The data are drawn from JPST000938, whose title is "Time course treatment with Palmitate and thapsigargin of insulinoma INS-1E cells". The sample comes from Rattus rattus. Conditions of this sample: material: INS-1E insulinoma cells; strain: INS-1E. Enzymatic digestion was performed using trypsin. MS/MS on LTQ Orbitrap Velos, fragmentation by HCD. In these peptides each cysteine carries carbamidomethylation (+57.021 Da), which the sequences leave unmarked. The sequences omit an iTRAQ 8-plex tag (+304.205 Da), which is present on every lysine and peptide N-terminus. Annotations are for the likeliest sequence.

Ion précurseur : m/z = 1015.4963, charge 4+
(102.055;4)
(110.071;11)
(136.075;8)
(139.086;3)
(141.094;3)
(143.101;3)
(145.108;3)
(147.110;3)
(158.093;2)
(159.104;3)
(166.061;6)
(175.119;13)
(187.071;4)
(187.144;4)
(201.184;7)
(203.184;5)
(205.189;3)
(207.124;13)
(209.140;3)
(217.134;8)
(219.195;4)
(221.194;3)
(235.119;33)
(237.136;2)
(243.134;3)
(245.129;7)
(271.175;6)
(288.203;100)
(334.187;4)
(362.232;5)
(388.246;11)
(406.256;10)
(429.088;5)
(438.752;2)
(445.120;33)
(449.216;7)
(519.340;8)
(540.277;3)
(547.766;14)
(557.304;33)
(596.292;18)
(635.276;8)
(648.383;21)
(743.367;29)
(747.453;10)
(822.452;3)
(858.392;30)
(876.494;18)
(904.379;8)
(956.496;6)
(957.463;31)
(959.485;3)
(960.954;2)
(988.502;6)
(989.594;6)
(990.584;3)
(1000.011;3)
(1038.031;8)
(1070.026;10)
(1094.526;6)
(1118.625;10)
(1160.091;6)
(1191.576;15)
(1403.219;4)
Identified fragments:
- 175.119: y1 +R
- 288.203: y2 +L
- 557.304: y5 +PGD
- 743.367: y7 +GE
- 858.392: y8 +D
- 957.463: y9 +V
- 1094.526: y10 +H
- 547.766: y10++
- 1191.576: y11 +P
- 596.292: y11++
- 960.954: y18++
- 406.256: b1 +T
- 519.340: b2 +L
- 648.383: b3 +E
- 747.453: b4 +V
- 876.494: b5 +E
- 989.594: b6 +I
- 1118.625: b7 +E
- 988.502: b15++
- 1070.026: b16++ +Y
- 158.093: y1-NH3
- 271.175: y2-NH3
- 540.277: y5-NH3
- 187.071: int. GE
- 207.124: int. PH-CO
- 209.140: int. HV-CO
- 217.134: int. PF-CO
- 235.119: int. PH
- 237.136: int. HV
- 243.134: int. LE
- 245.129: int. PF
- 334.187: int. PHV
- 449.216: int. PHVD
- 635.276: int. PHVDGE
- 102.055: imm(E)
- 110.071: imm(H)
- 136.075: imm(Y)
- 990.584: b6 13C
Putative peptide: TLEVEIEPGVRDGM(+15.99)EYPFIGEGEPHVDGEPGDLR
Confidence: 0.98
Runners-up: -
Mods: oxidation on M14
Theoretical neutral mass: 4057.9522 Da
Error: +1.0 ppm
Intensity explained: 78%
Residues the ladder does not order: P8-E15, P17-E23, G28-E29, P30-D32